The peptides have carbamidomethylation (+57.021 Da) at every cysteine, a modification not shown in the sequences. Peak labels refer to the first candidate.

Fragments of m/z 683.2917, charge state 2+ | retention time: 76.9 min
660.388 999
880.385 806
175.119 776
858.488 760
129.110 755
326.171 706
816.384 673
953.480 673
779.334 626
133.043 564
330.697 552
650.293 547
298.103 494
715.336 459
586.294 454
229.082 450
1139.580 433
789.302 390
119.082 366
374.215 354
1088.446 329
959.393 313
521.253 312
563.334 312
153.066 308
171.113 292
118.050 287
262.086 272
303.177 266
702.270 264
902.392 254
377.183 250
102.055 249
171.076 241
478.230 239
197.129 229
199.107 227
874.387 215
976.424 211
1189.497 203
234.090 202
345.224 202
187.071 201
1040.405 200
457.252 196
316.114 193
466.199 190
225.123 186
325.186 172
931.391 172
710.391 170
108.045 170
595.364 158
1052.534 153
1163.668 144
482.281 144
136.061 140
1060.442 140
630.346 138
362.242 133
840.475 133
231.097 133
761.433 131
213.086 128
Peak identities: {"y1": 175.12, "y2": 303.18, "y3": 374.22, "y4": 521.25, "y5": 650.29, "y6": 779.33, "y7": 880.39, "y8": 1040.41, "b2": 225.12, "b3": 326.17, "y4-64": 457.25, "y5-64": 586.29, "y6-64": 715.34, "y7-64": 816.38, "a2": 197.13, "imm. E": 102.06, "imm. C(cam)": 133.04}
Rank 1: (pyro)-QLTCTEEM(ox)AQR
ID confidence: secure, 99%
Modifications: cyclisation to pyroglutamate on the N-terminus and oxidation on M8
Molecular formula: C53H88N16O22S2
Calculated mass: 1364.5701 Da
Intensity explained: 36%
Cleavages seen: 9 of 10
Taxon: Homo sapiens

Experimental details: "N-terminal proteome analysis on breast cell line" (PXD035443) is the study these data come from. The sample comes from Homo sapiens. The study profiles protein N-termini (N-terminome) to find substrates affected by ATE1 (arginyltransferase) knockdown in breast cells. An immortalized breast epithelial cell line (HMEC) and a breast cancer cell line (T47D) were used, and N-terminal peptides were enriched and fractionated before LC-MS/MS. Sample details: material: cells; extract: N-terminal peptide enrichment; fraction: high-pH reversed-phase fraction 04. Enzymatic digestion was performed using trypsin. Acquisition details: instrument Q Exactive, fragmentation HCD.